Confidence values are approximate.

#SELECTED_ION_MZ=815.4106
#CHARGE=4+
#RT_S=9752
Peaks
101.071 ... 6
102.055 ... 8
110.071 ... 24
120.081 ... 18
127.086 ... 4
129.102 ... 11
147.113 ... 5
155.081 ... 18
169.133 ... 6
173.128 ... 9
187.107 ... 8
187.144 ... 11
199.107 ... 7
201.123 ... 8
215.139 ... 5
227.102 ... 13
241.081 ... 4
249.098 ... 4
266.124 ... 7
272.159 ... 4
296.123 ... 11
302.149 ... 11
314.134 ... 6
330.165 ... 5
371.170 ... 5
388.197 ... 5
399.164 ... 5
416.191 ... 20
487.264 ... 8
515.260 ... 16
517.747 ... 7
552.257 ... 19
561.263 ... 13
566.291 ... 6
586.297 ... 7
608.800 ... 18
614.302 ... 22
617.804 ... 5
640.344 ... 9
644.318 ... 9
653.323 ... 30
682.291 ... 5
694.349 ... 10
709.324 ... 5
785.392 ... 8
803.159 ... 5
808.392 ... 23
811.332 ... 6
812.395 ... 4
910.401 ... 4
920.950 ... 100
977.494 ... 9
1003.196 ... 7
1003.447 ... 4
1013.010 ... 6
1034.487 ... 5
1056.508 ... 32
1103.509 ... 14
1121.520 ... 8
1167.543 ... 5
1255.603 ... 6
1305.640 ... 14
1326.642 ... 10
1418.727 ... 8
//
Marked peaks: 147.113 (y1+ +K), 640.344 (y5+), 812.395 (y7+ +GD), 1056.508 (y9+ +PF), 1255.603 (y11+ +AQ), 1326.642 (y12+ +A), 920.950 (y17++), 614.302 (y17+++), 977.494 (y18++ +I), 1013.010 (y19++ +A), 785.392 (y22+++ +ESI), 187.107 (b2+ +VS), 566.291 (b5+ +LEH), 694.349 (b6+ +Q), 808.392 (b7+ +N), 1034.487 (b9+ +PE), 517.747 (b9++), 1121.520 (b10+ +S), 561.263 (b10++), 617.804 (b11++ +I), 1305.640 (b12+ +A), 653.323 (b12++), 1418.727 (b13+ +I), 129.102 (y1-H2O+), 1167.543 (y10-NH3+), 1103.509 (b10-H2O+), 552.257 (b10-H2O++), 608.800 (b11-H2O++), 644.318 (b12-H2O++), 127.086 (PG-CO internal), 155.081 (PG internal), 173.128 (SL-CO internal), 199.107 (PE-CO internal), 201.123 (SL internal), 227.102 (PE internal), 266.124 (HQ internal), 272.159 (SIA internal), 296.123 (PES-H2O internal), 302.149 (PGF internal), 314.134 (PES internal), 330.165 (SLE internal), 416.191 (PGFN internal), 515.260 (PGFNV internal), 586.297 (PGFNVA internal), 682.291 (PFGDHQ internal), 101.071 (Imm-Q), 102.055 (Imm-E), 110.071 (Imm-H), 120.081 (Imm-F)
Best hit: VSLEHQNPESIAIPGFNVAAQPFGDHQEVK (prob. 99%)
Chemical formula: C145H220N40O46
Theoretical neutral mass: 3257.6105 Da
Precursor mass error: +0.8 ppm
Matched intensity: 88%
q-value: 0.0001
Organism: Brugia malayi
Observed mass: 3257.613 Da
Order not shown by the fragments: V1-S2, L3-H5, P14-V18, A20-Q21, P22-F23, G24-D25, H26-V29

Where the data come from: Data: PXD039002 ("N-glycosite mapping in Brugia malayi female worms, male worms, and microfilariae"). The sample material stems from Brugia malayi. Conditions of this sample: material: whole worms; time: adult male; treatment: PNGase F deglycosylation in 18O water; extract: total tryptic peptides (no enrichment). Peptides were produced with trypsin as the protease. What were the spectra measured on? Q Exactive.